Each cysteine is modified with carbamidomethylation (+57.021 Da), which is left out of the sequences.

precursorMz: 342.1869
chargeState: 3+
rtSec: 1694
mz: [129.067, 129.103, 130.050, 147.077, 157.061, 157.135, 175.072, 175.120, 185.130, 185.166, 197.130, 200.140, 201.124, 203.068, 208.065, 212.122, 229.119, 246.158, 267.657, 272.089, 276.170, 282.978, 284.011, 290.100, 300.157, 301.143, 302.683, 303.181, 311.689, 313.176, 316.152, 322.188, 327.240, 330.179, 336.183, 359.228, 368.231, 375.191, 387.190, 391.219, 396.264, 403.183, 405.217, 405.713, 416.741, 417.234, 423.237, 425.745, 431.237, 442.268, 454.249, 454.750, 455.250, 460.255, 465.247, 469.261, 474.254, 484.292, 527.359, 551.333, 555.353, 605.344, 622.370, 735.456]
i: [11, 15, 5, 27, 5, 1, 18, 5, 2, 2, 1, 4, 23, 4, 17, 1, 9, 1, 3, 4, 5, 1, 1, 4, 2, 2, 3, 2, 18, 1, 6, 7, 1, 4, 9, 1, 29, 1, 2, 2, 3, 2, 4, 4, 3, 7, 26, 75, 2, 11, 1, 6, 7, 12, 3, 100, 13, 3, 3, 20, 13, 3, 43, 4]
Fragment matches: 175.120 -> y1, 322.188 -> y2, 423.237 -> y3, 212.122 -> y3^2+, 551.333 -> y4, 276.170 -> y4^2+, 622.370 -> y5, 311.689 -> y5^2+, 735.456 -> y6, 368.231 -> y6^2+, 425.745 -> y7^2+, 469.261 -> y8^2+, 313.176 -> y8^3+, 175.072 -> b2, 290.100 -> b3, 403.183 -> b4, 267.657 -> y4-17^2+, 605.344 -> y5-17, 302.683 -> y5-18^2+, 359.228 -> y6-18^2+, 416.741 -> y7-18^2+, 417.234 -> y7-17^2+, 460.255 -> y8-18^2+, 157.061 -> b2-18, 272.089 -> b3-18, 147.077 -> a2, 375.191 -> a4, 336.183 -> p-18^3+, 157.135 -> internal IA-28, 185.130 -> internal IA, 200.140 -> internal AK, 201.124 -> internal DI-28, 203.068 -> internal SD, 229.119 -> internal DI, 300.157 -> internal DIA, 316.152 -> internal SDI, 387.190 -> internal SDIA
Interpretation: SSDIAKTFR (prob. 99%)
Molecular formula: C44H73N13O15
Theoretical neutral mass: 1023.5349 Da
Error: +3.9 ppm
Share of listed intensity explained: 78%
Bond coverage: 8 of 8
Species: Homo sapiens
Residues whose order the peaks leave open: none

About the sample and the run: Sample from Homo sapiens. The proteins were cleaved with trypsin. Fragmentation method: HCD.